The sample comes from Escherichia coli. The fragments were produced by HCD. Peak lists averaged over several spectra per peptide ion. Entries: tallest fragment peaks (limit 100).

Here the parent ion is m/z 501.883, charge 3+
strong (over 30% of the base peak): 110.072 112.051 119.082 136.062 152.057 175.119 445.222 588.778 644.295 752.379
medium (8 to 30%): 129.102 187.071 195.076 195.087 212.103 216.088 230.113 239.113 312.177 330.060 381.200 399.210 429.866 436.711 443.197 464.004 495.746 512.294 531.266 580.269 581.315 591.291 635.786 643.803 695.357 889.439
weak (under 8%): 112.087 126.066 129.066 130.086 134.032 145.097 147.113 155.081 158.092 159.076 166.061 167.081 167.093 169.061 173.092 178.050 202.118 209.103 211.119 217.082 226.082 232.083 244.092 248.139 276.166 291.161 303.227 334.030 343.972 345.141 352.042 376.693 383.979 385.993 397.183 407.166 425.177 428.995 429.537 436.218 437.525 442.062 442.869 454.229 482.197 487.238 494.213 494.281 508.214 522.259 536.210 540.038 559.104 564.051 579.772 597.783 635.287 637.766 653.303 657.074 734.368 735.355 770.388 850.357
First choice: TQDATHGNS[Phospho]LSHR, very strong
Mods: phosphorylation on S9 | Calculated monoisotopic mass: 1502.6263 Da | Matched intensity: 47% | Stretches of unproven order: T1-Q2, A4-T5, G7-S9
Peak annotations: y1 (175.119); y2 (312.177); y3 (399.210); y4 (512.294); y7 (850.357); y8²⁺ (494.213); y11²⁺ (637.766); b2 (230.113); b3 (345.141); y1-NH3 (158.092); y3-H2O (381.200); y4-H2O (494.281); y4-NH3²⁺ (248.139); y5-H3PO4 (581.315); y5-H3PO4²⁺ (291.161); y6-H3PO4 (695.357); y7-H3PO4 (752.379); y7-H3PO4²⁺ (376.693); y8-H3PO4 (889.439); y8-H3PO4²⁺ (445.222); y9-H3PO4²⁺ (495.746); y10-H3PO4²⁺ (531.266); y11-H3PO4²⁺ (588.778); b2-H2O (212.103); a2 (202.118); int(AT-CO) (145.097); int(AT-H2O) (155.081); int(DA-CO) (159.076); int(HG-CO) (167.093); int(AT) (173.092); int(DA) (187.071); int(HG) (195.087); int(TH-CO) (211.119); int(TH) (239.113); int(QD) (244.092); int(DATH) (425.177); imm(H) (110.072); imm(R-NH3) (112.087)